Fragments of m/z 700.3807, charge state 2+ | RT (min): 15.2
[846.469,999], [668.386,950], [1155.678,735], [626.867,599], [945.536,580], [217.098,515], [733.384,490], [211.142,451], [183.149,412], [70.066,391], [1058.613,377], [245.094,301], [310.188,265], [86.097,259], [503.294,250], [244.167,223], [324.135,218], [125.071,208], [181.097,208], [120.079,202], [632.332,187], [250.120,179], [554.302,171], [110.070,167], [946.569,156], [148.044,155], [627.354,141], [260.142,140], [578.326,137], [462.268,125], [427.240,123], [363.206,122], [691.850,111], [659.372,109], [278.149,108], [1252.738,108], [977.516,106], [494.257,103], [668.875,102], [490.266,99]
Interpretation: ITAHVAMVDAFPK
Estimated probability: 0.90
PTMs: none
Calculated mass: 1398.7330 Da
Intensity explained: 14%
Cleavages seen: 3 of 12
Protein match: L-lactate dehydrogenase (LOC411187, A0A7M7MKW7)
Position in protein: 126-138
Protein's organism: Apis mellifera
Measured neutral mass: 1398.747 Da
Residues whose order the peaks leave open: I1-H4, V5-D9, A10-F11, P12-K13
Annotation: 70.07 [Imm-P]; 86.10 [Imm-L/I]; 110.07 [Imm-H]; 120.08 [Imm-F]; 244.17 [y2]; 462.27 [y4]; 691.85 [p-NH3^2]; 977.52 [y9]

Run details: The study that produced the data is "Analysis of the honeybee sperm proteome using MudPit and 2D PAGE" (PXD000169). Sample species: Apis mellifera. Sample conditions: material: sperm; time: adult male, 2-3 weeks after emergence; method: MudPIT, strong cation exchange then C18, Agilent QTOF. For digestion, trypsin was used.